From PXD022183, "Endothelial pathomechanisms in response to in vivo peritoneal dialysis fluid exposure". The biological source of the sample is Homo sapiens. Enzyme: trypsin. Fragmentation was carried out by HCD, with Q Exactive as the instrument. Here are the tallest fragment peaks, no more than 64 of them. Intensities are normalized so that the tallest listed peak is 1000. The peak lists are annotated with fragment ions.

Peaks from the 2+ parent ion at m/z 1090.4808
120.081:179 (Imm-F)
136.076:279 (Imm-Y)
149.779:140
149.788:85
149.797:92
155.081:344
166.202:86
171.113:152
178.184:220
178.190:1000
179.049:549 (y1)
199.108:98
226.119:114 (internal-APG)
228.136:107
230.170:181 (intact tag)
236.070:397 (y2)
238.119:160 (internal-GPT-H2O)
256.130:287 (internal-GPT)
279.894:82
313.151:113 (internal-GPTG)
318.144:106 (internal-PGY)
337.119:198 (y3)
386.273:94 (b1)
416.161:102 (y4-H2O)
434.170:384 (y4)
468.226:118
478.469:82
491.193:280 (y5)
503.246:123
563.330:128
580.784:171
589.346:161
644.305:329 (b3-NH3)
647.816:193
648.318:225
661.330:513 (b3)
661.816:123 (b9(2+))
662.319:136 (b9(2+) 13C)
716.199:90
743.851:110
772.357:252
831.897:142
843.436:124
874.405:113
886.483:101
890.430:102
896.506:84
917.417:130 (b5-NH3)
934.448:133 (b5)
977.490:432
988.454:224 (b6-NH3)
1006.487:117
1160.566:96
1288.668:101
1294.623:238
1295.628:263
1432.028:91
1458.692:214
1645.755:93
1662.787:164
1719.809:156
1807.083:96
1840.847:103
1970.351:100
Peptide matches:
1) [TMT6plex]-RC[Carbamidomethyl]DLC[Carbamidomethyl]APGYYGFGPTGC[Carbamidomethyl] - 99%
Mods: a TMT 6/10/11-plex tag on the N-terminus, carbamidomethylation on C2, carbamidomethylation on C5 and carbamidomethylation on C17; Formula: C91[13C]4H139N24[15N]O28S3; Precursor mass error: -0.8 ppm; Explained intensity: 42%; Bond coverage: 9 of 16; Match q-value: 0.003; Taxon: Homo sapiens; Residues the ladder does not order: C2-D3, L4-C5, A6-Y9, Y10-F12